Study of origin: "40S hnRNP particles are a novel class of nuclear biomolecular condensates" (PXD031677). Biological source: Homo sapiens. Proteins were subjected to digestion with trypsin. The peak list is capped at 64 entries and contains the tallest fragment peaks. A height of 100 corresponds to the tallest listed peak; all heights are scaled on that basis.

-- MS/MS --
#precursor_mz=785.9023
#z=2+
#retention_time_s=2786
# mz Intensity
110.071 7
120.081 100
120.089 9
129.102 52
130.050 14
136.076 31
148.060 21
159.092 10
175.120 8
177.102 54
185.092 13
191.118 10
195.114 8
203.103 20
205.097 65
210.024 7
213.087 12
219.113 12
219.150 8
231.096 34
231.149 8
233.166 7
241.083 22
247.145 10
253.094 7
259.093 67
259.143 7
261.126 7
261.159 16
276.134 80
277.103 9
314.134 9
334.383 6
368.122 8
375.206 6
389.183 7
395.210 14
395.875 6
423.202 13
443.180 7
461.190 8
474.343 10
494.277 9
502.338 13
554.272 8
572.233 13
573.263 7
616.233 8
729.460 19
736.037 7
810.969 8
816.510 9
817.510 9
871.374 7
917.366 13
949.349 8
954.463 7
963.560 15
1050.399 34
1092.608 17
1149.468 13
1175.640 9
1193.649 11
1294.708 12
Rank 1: KLFIGGLSFETTEE
Estimated confidence: 99%
Other contenders: nothing close
Chemical formula: C72H111N15O24
Calculated mass: 1569.7926 Da
Precursor error: -1.6 ppm
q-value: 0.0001
From protein: Heterogeneous nuclear ribonucleoproteins A2/B1 (HNRNPA2B1, P22626)
Position in protein: 22-35
Organism: Homo sapiens
Measured neutral mass: 1569.790 Da
Residues the ladder does not order: K1-I4, G5-L7
Matched peaks:
y1	148.060
y2	277.103
b4	502.338
b7	729.460
b8	816.510
b9	963.560
b10	1092.608
b11	1193.649
b12	1294.708
y1-H2O	130.050
y2-H2O	259.093
y4-H2O	461.190
b11-H2O	1175.640
a4	474.343
imm(F)	120.081
b8+i	817.510